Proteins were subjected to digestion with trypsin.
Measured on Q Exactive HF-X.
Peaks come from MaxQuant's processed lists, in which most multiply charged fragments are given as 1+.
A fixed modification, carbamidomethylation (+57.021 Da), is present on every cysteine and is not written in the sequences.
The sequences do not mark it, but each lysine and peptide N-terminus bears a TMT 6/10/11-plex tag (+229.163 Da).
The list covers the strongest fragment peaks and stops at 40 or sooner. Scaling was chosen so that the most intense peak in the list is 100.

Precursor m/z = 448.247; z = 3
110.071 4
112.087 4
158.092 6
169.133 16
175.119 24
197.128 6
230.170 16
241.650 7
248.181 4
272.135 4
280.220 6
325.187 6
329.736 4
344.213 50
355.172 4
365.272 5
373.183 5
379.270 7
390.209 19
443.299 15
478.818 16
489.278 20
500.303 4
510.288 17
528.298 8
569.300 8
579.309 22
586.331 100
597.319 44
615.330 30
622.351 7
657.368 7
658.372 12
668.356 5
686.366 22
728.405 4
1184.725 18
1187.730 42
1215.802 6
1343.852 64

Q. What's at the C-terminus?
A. Arginine, written R.

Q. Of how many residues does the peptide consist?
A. Residue count: 11.

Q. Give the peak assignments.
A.
- y1+ +R, 175.12
- y3+ +QS, 390.21
- y4+ +V, 489.28
- y5+ +P, 586.33
- y6+ +A, 657.37
- y7+ +A, 728.41
- b1+ +N, 344.21
- b3+ +PS, 528.30
- b4+ +S, 615.33
- b5+ +A, 686.37
- y1-NH3+, 158.09
- y3-NH3+, 373.18
- y5-NH3+, 569.30
- b3-H2O+, 510.29
- b4-H2O+, 597.32
- b5-H2O+, 668.36
- a3+, 500.30
- a5+, 658.37
- internal PV-CO, 169.13
- internal PV, 197.13
- internal PVQ, 325.19
- R-NH3 immonium, 112.09
- tag ion, 230.17

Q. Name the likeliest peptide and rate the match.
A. NPSSAAPVQSR
ID confidence: 0.99

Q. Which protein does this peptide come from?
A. Protein transport protein Sec16A (SEC16A, O15027), residues 772 to 782.

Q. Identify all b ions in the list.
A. b1, b3, b4 and b5.

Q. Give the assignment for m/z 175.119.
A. The peak at m/z 175.119 belongs to y1+, i.e. the last residue (R), charge 1+.